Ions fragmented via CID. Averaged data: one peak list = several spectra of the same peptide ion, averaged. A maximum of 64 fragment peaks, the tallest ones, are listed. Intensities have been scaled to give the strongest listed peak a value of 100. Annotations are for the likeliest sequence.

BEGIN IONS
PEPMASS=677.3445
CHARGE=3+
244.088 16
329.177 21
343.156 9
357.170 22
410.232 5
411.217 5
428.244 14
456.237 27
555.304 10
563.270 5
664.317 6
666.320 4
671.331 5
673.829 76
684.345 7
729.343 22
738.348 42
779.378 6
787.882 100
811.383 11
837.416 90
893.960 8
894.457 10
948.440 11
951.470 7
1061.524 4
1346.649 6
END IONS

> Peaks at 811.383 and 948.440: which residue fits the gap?
The two peaks differ by 137.057; this matches histidine (H), residue mass 137.059.

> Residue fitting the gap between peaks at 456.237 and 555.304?
The distance between the peaks is 99.067, which fits the residue mass of valine (V), 99.068.

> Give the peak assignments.
y5	563.270
y6 +T	664.317
y7 +F	811.383
y8 +H	948.440
y9 +L	1061.524
y12 +PST	1346.649
y12²⁺	673.829
y13²⁺ +E	738.348
y14²⁺ +V	787.882
y15²⁺ +V	837.416
y16²⁺ +I	893.960
y17²⁺ +D	951.470
b3 +GAD	244.088
b4 +I	357.170
b5 +V	456.237
b6 +V	555.304
b7 +E	684.345
y13-H2O²⁺	729.343
a4	329.177
a5	428.244
precursor-H2O³⁺	671.331
y16²⁺+i	894.457

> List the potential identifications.
GADIVVEPSTLHFTSSNQK
Match confidence: very high

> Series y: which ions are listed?
y5, y6, y7, y8, y9, y12, y13, y14, y15, y16 and y17.

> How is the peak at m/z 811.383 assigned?
At m/z 811.383: y7, corresponding to the last 7 residues (FTSSNQK), charge 1+.

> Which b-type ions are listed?
b3, b4, b5, b6 and b7.

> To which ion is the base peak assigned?
The annotation at m/z 787.882 is y14²⁺, which stands for the last 14 residues (VEPSTLHFTSSNQK), charge 2+.